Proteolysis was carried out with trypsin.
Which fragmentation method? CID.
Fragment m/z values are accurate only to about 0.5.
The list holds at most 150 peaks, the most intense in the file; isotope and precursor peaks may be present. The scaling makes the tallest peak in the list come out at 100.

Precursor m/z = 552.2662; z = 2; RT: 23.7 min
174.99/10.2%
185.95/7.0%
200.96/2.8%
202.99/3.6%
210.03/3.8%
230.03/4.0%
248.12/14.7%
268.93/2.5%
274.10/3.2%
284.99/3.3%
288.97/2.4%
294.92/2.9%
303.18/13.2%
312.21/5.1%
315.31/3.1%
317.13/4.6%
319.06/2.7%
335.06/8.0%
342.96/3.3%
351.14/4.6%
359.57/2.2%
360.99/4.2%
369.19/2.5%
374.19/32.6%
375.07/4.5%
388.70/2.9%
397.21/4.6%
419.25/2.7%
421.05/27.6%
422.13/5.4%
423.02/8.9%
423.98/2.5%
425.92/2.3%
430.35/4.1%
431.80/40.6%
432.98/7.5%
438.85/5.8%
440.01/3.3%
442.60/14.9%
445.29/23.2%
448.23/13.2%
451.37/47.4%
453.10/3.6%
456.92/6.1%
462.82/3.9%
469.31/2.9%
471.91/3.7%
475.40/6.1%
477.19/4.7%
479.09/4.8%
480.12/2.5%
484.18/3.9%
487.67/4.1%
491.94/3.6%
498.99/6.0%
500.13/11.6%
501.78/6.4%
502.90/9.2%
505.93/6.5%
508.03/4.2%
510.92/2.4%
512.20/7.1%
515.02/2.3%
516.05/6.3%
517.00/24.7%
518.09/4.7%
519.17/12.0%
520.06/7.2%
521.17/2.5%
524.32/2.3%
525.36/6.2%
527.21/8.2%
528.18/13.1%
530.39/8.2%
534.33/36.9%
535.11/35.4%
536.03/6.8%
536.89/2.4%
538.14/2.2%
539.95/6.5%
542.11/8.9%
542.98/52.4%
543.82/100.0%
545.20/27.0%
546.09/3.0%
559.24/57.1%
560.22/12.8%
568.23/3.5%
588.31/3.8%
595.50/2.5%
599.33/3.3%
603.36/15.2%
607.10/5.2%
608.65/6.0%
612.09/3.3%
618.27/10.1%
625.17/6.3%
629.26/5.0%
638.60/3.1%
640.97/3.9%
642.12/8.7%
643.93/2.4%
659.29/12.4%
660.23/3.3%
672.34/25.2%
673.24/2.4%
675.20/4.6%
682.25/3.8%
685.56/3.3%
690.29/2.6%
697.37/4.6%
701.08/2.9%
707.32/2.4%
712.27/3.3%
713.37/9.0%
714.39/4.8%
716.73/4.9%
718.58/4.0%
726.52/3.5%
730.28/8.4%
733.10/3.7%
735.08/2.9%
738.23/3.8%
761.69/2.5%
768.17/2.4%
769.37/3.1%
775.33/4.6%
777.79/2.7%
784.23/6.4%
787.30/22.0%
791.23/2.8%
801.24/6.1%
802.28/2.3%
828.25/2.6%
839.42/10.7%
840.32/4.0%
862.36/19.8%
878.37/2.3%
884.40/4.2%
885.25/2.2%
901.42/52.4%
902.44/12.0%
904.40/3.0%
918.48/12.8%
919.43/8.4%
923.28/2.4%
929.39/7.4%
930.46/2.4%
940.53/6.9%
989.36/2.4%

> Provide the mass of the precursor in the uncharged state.
Neutral mass: 1102.518 Da; formula: (m/z − 1.00728) × 2.

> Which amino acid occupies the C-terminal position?
The residue is arginine (R).

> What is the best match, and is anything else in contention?
AMNDINAAQR
Posterior probability: 99%
Other contenders: none in contention

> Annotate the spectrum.
174.99  y1 or a2
202.99  b2
303.18  y2
317.13  b3
374.19  y3
375.07  y3 M+1
445.29  y4
451.37  y8^2
517.00  y9^2
527.21  b5-H2O
528.18  b5-NH3
542.98  precursor-H2O^2
545.20  b5
546.09  b5 M+1
559.24  y5
560.22  y5 M+1
659.29  b6
660.23  b6 M+1
672.34  y6
673.24  y6 M+1
712.27  b7-H2O
730.28  b7
769.37  y7-H2O
787.30  y7
801.24  b8
802.28  b8 M+1
884.40  y8-NH3
885.25  y8-NH3 M+1
901.42  y8
902.44  y8 M+1
929.39  b9
930.46  b9 M+1

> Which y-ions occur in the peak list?
y2, y3, y4, y5, y6, y7, y8 and y9.